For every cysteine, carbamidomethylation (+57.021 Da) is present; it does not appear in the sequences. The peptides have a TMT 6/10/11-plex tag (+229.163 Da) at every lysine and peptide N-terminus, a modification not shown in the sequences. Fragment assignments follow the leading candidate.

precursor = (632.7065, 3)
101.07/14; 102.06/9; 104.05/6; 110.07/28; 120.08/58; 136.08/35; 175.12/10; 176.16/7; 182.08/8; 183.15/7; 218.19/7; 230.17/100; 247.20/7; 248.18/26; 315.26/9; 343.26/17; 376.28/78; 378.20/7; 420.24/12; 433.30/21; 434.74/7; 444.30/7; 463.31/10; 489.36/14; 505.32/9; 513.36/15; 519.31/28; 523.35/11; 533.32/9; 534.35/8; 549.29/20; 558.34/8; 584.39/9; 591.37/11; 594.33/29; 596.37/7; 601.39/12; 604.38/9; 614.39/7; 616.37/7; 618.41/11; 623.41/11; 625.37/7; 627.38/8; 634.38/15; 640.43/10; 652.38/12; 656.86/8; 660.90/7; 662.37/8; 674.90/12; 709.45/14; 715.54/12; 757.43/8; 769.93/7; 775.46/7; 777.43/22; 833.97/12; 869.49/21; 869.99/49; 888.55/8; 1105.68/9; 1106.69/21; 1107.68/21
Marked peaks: Imm-Q (101.07); Imm-Y (136.08); whole tag (230.17); a1 (315.26); b1 (343.26); y1 (376.28); y2 (433.30); b3 (513.36); b4 (584.39); y3 (596.37); y9++ (656.86); y4 (709.45); y12++ (777.43)
Shortlist:
  LGLAPQIQDLYGK with a sodium ion in place of a proton (+21.982 Da) (unlocalised): 0.90

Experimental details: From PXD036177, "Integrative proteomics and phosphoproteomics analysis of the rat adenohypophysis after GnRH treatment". Organism: Rattus norvegicus. Sample conditions: material: adenohypophysis; multiplexed conditions: negative control and GnRH (gonadorelin) treated. Enzymatic digestion was performed using trypsin. Fragmentation was carried out by HCD, with Q Exactive HF as the instrument.